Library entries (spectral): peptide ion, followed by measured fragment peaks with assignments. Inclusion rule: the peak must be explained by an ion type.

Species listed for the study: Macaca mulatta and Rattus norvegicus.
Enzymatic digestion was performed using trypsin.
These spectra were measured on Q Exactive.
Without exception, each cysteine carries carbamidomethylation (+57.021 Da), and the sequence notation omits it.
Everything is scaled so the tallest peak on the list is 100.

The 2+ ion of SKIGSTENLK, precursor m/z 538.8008
84.0448 6 imm E-H2O
84.0811 31 imm K-NH3
86.0967 10 imm L/I
101.1075 2 imm K
102.0552 6 imm E
129.1021 100 y(1)-H2O
130.0860 10 y(1)-NH3
147.1124 17 y(1)
198.1232 6 b(2)-H2O
199.1073 4 b(2)-NH3
216.1335 28 b(2)
240.1335 5 int. IGS-H2O
258.1440 9 int. IGS
260.1965 2 y(2)
311.2065 7 b(3)-H2O
329.2169 10 b(3)
374.2388 4 y(3)
604.3259 2 y(5)
691.3632 4 y(6)
748.3804 30 y(7)
861.4647 26 y(8)
Conf.: almost certain, 99%

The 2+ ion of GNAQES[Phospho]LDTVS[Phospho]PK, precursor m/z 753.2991
129.1018 72 y(1)-H2O
130.0858 8 y(1)-NH3
147.1118 22 y(1)
155.0443 16 b(2)-NH3
172.0709 100 b(2)
173.1278 17 int. TV-CO
200.1019 32 int. AQ
201.1228 8 int. TV
225.0977 9 b(3)-H2O
226.0812 22 b(3)-NH3
226.1527 10 y(2)-H2O
243.1076 74 b(3)
244.1645 58 y(2)
313.1855 43 y(3)-H3PO4
354.1390 22 b(4)-NH3
411.1612 57 y(3)
412.2530 20 y(4)-H3PO4
510.2245 9 y(4)
513.3016 36 y(5)-H3PO4
611.2748 27 y(5)
628.3267 43 y(6)-H3PO4
726.3042 40 y(6)
741.4127 15 y(7)-H3PO4
839.3860 14 y(7)
908.4086 45 y(8)-H3PO4
1006.3875 11 y(8)
1037.4523 32 y(9)-H3PO4
1117.4170 11 y(9)-H2O
Conf.: almost certain, 99%

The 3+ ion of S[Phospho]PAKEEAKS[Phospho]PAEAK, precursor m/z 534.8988
129.1017 100 y(1)-H2O
130.0856 13 y(1)-NH3
147.1123 18 y(1)
167.0806 5 b(2)-H3PO4
200.1383 46 y(2)-H2O
218.1489 33 y(2)
238.1175 20 b(3)-H3PO4
258.1432 5 y(5)^2+
292.6540 4 y(6)-H3PO4^2+
298.1387 2 int. PAE
329.1794 6 y(3)-H2O
347.1906 6 y(3)
366.2104 2 b(4)-H3PO4
418.2275 4 y(4)
495.2539 6 b(5)-H3PO4
515.2802 21 y(5)
555.2729 4 int. PAKEE
584.2989 12 y(6)-H3PO4
624.2945 9 b(6)-H3PO4
682.2821 2 y(6)
695.3300 7 b(7)-H3PO4
823.4272 10 b(8)-H3PO4
Conf.: almost certain, 99%